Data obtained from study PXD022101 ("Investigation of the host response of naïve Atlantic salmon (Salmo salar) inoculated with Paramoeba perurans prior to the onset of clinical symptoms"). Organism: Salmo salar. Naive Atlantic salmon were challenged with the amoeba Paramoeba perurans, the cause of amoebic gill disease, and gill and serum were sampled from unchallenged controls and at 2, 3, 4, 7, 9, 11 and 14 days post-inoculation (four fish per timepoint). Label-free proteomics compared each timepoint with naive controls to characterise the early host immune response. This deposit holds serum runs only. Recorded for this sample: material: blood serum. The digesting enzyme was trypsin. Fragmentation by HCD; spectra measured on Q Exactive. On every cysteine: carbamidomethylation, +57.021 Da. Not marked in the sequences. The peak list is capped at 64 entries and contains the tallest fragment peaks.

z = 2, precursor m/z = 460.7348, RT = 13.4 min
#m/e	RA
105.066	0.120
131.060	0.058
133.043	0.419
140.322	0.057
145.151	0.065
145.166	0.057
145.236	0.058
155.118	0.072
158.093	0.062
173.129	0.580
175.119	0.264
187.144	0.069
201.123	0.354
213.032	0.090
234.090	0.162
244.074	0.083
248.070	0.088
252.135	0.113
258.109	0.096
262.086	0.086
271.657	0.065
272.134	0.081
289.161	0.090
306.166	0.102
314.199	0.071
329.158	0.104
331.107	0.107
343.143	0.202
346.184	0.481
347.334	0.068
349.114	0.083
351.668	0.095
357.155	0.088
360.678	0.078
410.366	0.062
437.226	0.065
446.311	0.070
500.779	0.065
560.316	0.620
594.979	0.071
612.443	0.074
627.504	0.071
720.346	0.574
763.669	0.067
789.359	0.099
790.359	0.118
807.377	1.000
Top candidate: ISCTIGNR (0.99)
Modified residues: only the fixed ones
Formula: C36H65N13O13S
Mass error: +0.5 ppm
Bond coverage: 6 of 7
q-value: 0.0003
Order not fixed by the main ion series: T4-I5
Explained peaks: 133.04 immonium C(cam), 158.09 y(1)-NH3, 173.13 a(2), 175.12 y(1), 201.12 b(2), 234.09 int. CT-CO, 244.07 int. CT-H2O, 248.07 int. SC, 262.09 int. CT, 271.66 y(5)-H2O^2, 272.13 y(2)-NH3, 289.16 y(2), 329.16 y(3)-NH3, 343.14 b(3)-H2O, 346.18 y(3), 351.67 y(6)-H2O^2, 360.68 y(6)^2, 560.32 y(5), 720.35 y(6), 790.36 y(7)-NH3, 807.38 y(7)